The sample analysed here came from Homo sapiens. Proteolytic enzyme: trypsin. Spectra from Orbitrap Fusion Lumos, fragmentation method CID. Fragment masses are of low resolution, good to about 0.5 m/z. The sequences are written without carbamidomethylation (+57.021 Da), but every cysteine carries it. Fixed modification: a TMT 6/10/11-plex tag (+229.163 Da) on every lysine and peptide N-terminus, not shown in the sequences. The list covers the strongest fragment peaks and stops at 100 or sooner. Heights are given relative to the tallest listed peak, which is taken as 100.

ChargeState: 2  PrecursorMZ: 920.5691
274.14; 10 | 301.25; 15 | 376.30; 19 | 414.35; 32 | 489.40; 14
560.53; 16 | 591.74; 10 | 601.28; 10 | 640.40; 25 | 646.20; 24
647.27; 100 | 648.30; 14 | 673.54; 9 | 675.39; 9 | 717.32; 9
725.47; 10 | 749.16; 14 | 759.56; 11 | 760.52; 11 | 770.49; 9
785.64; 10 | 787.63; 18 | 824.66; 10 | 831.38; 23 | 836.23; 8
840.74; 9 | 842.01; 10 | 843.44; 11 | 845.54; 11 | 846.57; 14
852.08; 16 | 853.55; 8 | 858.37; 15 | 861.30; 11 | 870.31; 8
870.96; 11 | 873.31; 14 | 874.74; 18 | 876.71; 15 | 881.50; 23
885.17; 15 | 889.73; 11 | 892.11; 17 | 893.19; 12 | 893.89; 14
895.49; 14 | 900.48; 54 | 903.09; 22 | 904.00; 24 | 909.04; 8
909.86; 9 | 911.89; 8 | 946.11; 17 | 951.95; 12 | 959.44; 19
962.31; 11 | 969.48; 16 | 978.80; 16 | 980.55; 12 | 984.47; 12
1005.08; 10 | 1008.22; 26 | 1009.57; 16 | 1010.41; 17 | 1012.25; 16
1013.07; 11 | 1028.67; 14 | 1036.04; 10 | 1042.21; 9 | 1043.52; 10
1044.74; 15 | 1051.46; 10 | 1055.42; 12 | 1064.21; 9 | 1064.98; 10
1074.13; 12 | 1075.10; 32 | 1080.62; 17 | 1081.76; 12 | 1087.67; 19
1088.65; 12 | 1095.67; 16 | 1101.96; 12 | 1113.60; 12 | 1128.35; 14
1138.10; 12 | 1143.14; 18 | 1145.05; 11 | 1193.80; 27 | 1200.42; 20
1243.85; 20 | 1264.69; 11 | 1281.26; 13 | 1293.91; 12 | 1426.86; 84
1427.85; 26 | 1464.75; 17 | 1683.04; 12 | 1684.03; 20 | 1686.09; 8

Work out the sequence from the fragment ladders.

A neutral mass of 1839.124 Da follows from the precursor at m/z 920.5691 with charge 2+.

y series, read from the C-terminus, beginning at water plus a proton (19.018):
y1 376.30: +357.28 = K(+229.16)
y2 489.40: +113.10 = L/I
y3 560.53: +71.13 = A
y4 647.27: +86.74 = S
y5 760.52: +113.25 = L/I
y 1087.67: +327.15 = a gap (residues unknown)
y 1426.86: +339.19 = a gap (residues unknown)
From the last y ion to the whole peptide (MH+): 413.27 = tentatively A + L/I, or P + S, after taking off the terminal +229.16, order unknown

From a start of one proton (1.007), the b ions read from the N-terminal end:
b1 301.25: +300.24 = A with the terminal +229.16
b2 414.35: +113.10 = L/I
b4 640.40: +226.05 = tentatively E + P, or L/I + L/I, order unknown
b6 881.50: +241.10 = tentatively L/I + Q, order unknown
b7 1009.57: +128.07 = Q
b8 1080.62: +71.05 = A
b9 1193.80: +113.18 = L/I

The complement of y 1087.67 lies 113.07 from b 640.40: L/I
The complement of y 1087.67 lies 128.03 from b 881.50: Q

Sequence with mass gaps: AL(226.05 Da)LQQALSALK. Any L could be I.

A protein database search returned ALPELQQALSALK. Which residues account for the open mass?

226.05 = PE (calculated 226.095)
The whole peptide comes to 1839.124 Da, against 1839.124 measured.

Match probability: 0.99
Peak annotations: y4 (647.27), y11 (1426.86), b2 (414.35), b9 (1193.80), y11 13C (1427.85), b4 (640.40), b6 (881.50), y8 (1087.67), y1 (376.30), b8 (1080.62), b7 (1009.57), y3 (560.53), b1 (301.25), y2 (489.40), y4 13C (648.30), b8 13C (1081.76), y8 13C (1088.65), y5 (760.52), a5 (725.47), y12^2+ (770.49)